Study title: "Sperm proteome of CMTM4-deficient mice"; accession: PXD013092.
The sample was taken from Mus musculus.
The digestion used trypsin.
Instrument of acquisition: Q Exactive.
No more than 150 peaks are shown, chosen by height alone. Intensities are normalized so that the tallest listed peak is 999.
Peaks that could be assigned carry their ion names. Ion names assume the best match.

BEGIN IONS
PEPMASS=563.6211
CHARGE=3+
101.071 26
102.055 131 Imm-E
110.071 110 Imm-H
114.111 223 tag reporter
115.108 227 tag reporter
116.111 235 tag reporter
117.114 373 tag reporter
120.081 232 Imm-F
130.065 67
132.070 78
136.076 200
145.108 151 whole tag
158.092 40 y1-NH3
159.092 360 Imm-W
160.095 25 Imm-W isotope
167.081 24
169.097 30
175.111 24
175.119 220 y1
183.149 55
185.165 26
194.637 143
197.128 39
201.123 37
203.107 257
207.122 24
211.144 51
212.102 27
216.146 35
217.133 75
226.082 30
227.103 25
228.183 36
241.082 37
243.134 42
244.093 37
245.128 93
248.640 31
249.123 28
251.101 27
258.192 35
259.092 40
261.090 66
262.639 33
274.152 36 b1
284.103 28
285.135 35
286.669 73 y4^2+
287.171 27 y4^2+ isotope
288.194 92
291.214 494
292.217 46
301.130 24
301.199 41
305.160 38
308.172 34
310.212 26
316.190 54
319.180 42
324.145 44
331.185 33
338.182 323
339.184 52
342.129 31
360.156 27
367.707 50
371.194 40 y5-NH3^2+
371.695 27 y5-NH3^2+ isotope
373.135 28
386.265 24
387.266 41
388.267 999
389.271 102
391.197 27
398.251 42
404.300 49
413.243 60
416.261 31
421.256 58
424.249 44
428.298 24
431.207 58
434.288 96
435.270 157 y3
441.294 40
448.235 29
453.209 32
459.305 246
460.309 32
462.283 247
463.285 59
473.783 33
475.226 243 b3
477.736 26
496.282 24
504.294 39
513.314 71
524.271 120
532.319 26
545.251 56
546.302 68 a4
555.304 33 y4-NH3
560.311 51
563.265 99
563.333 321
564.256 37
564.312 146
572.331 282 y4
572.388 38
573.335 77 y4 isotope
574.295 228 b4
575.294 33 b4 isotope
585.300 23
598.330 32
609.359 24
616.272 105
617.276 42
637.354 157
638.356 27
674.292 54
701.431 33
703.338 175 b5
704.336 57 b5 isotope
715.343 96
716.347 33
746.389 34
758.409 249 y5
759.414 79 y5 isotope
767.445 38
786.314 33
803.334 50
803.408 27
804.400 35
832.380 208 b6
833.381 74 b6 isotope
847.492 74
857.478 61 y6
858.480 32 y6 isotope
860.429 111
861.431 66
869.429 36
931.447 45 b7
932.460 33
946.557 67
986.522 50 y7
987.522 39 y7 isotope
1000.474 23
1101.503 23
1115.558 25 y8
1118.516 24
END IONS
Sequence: (itraq4)-ESNVEEVWHFLR
Conf.: almost certain
Modifications: an iTRAQ 4-plex tag on the N-terminus | Formula: C74[13C]3H113N20[15N]O22 | Calculated mass: 1687.8440 Da | Bonds covered: 9 of 11 | Source protein: inorganic diphosphatase (Ppa2, D3Z636) | Organism: Mus musculus | Precursor neutral mass: 1687.841 Da | Residues the ladder does not order: S2-N3, F10-L11